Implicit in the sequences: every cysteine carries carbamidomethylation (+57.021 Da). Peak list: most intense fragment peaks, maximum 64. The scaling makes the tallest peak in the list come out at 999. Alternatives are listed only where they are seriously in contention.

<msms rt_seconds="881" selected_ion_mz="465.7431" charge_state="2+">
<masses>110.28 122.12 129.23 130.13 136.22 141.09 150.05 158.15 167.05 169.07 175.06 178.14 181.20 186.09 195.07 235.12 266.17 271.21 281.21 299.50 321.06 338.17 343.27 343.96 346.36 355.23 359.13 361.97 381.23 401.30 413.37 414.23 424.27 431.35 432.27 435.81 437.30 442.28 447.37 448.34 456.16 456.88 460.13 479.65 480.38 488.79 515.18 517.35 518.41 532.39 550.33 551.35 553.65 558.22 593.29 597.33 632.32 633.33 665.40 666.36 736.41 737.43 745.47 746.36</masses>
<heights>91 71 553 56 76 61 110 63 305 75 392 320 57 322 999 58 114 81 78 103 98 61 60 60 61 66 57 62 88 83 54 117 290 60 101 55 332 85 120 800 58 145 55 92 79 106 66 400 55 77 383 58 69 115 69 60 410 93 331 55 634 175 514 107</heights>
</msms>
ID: GHADIVYR
Conf.: 99%
Could also be: nothing close
Theoretical neutral mass: 929.4719 Da
Matched intensity: 39%
Order not shown by the fragments: G1-H2
Assigned peaks:
| m/z | ion |
|---|---|
| 195.07 | b2 |
| 736.41 | y6 |
| 175.06 | y1 |
| 550.33 | y4 |
| 437.30 | y3 |
| 665.40 | y5 |
| 167.05 | a2 |
| 737.43 | y6 iso1 |
| 456.88 | parent-H2O^2 |
| 266.17 | b3 |
| 381.23 | b4 |
| 136.22 | immonium Y |
| 593.29 | b6 |
| 158.15 | y1-NH3 |
| 338.17 | y2 |
| 551.35 | y4 iso1 |
| 666.36 | y5 iso1 |

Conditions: Material from Methylorubrum extorquens PA1 was analysed. Conditions of this sample: strain: PA1; material: bacterial cells. Digested with trypsin. Spectra from Orbitrap Fusion, fragmentation method HCD. Fragment m/z values are accurate only to about 0.5.